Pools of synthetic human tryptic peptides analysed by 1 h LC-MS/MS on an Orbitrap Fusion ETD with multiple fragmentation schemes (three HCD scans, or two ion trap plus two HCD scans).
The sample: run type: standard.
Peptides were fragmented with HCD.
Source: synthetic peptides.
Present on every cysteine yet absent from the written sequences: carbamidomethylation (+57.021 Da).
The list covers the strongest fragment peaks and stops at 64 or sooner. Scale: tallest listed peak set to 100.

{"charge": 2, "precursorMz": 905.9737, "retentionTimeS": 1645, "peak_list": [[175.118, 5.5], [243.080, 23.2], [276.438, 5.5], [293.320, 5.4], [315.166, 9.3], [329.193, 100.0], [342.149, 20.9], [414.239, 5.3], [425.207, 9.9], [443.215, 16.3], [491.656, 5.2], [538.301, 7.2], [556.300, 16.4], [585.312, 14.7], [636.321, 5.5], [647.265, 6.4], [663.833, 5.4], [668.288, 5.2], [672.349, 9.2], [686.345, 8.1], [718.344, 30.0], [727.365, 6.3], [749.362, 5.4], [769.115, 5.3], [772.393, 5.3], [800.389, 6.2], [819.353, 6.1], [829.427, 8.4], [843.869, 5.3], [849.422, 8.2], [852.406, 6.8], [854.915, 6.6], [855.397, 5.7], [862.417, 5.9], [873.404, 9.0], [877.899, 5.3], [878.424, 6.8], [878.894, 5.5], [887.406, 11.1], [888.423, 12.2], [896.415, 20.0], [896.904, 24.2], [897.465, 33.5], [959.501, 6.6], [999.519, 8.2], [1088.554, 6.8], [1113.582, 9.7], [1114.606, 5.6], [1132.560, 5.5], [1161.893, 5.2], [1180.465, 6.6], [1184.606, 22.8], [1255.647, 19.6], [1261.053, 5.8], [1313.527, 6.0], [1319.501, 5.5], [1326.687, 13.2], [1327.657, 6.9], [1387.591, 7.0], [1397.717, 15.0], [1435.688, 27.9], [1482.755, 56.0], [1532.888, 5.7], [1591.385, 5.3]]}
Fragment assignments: y1 +R at 175.118, y3 +PG at 329.193, y7 at 772.393, y8 +G at 829.427, y10 +GL at 999.519, y11 +N at 1113.582, y12 +A at 1184.606, y13 +A at 1255.647, y14 +A at 1326.687, y14^2+ at 663.833, y15 +A at 1397.717, y18^2+ +NSV at 849.422, b3 +LNS at 315.166, b4 +V at 414.239, b6 +AA at 556.300, b16 at 1482.755, b6-H2O at 538.301, b10-NH3 at 852.406, p-NH3^2+ at 897.465
Best hit: LNSVAAAANGLGAEKDPGR
Match confidence: near certain
Elemental formula: C75H127N25O27; Precursor mass error: -0.3 ppm; Intensity explained: 46%; Bonds covered: 12 of 18; Observed mass: 1809.933 Da